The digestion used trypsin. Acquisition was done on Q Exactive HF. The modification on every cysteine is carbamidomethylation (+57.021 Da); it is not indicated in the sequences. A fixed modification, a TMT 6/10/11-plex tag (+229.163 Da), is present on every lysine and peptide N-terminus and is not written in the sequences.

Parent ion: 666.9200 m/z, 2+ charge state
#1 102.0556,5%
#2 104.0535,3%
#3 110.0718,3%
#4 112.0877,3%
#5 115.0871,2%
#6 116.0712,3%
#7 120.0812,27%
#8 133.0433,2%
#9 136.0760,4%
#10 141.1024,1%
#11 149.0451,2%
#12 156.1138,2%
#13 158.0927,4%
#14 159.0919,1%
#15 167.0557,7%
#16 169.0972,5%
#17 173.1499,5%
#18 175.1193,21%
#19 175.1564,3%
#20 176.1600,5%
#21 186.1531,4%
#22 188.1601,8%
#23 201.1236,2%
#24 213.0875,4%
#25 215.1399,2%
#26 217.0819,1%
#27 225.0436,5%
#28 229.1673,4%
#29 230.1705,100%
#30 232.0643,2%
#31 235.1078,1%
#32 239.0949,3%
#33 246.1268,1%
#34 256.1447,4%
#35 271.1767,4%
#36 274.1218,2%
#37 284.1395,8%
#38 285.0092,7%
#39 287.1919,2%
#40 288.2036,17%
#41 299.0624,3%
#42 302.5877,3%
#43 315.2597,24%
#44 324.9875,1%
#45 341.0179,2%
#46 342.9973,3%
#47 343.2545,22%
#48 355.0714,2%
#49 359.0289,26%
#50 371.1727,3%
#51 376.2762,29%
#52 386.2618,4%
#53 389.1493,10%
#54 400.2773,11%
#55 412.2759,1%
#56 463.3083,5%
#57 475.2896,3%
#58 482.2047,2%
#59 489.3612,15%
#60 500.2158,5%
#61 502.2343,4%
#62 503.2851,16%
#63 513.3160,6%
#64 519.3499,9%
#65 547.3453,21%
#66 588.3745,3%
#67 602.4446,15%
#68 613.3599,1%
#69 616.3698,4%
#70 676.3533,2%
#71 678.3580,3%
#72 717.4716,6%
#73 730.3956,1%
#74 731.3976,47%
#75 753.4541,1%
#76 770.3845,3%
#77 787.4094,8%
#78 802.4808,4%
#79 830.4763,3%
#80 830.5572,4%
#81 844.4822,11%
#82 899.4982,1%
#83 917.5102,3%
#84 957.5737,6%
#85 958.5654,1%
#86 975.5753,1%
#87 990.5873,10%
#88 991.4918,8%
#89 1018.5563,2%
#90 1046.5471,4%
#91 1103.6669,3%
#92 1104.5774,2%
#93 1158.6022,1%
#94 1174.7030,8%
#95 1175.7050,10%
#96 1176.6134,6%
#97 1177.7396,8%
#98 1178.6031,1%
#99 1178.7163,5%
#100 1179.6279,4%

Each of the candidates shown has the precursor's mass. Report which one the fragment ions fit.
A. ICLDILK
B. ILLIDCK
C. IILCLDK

Option A.

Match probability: 98%
Peak labels: 133.0433 immonium C(cam), 230.1705 intact tag, 315.2597 a1, 343.2545 b1, 376.2762 y1, 389.1493 internal-CLD, 475.2896 a2, 489.3612 y2, 502.2343 internal-CLDI, 503.2851 b2, 588.3745 a3, 602.4446 y3, 616.3698 b3, 717.4716 y4, 731.3976 b4, 830.5572 y5, 844.4822 b5, 957.5737 b6, 990.5873 y6